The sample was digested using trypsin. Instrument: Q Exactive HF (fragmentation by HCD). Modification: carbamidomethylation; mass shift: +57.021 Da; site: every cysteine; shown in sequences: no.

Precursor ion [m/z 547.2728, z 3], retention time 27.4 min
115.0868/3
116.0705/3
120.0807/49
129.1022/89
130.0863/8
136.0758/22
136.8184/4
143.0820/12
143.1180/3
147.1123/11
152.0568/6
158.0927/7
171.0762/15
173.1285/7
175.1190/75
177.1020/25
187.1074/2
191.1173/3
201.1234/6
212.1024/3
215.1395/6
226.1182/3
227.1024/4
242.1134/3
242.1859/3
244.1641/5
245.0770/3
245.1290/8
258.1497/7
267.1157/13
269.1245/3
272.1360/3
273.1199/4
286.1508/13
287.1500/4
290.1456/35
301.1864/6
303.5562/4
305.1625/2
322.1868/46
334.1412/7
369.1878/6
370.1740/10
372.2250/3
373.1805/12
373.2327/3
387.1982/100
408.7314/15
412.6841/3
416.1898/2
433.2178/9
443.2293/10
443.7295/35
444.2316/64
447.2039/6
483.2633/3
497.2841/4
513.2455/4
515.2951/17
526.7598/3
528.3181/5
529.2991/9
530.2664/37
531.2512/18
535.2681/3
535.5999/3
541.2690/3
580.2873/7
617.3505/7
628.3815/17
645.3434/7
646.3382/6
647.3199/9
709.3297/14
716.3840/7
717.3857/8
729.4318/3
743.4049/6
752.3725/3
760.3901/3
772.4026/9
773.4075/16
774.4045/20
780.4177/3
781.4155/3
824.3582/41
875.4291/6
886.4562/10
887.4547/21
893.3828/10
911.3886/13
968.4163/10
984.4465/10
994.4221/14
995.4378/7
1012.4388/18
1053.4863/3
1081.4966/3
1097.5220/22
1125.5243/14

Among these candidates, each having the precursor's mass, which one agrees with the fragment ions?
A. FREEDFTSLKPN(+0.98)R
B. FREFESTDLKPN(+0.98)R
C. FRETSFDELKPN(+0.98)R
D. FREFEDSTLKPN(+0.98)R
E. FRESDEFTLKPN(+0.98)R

FREFEDSTLKPN(+0.98)R, labeled D.

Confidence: almost certain, 99%
Peak assignments: y(1) +R (175.1190), y(2) +N(+0.98) (290.1456), y(3) +P (387.1982), y(4) +K (515.2951), y(4) 2+ (258.1497), y(5) +L (628.3815), y(6) +T (729.4318), y(7) 2+ +S (408.7314), b(3) +FRE (433.2178), b(4) +F (580.2873), b(5) +E (709.3297), b(6) +D (824.3582), b(6) 2+ (412.6841), b(7) +S (911.3886), b(8) +T (1012.4388), b(9) +L (1125.5243), y(1)-NH3 (158.0927), y(2)-H2O (272.1360), y(2)-NH3 (273.1199), y(3)-H2O (369.1878), y(3)-NH3 (370.1740), y(4)-H2O (497.2841), b(2)-NH3 (287.1500), b(3)-NH3 (416.1898), b(7)-H2O (893.3828), b(8)-H2O (994.4221), a(8) (984.4465), a(9) (1097.5220), precursor-H2O 3+ (541.2690), Imm-F (120.0807)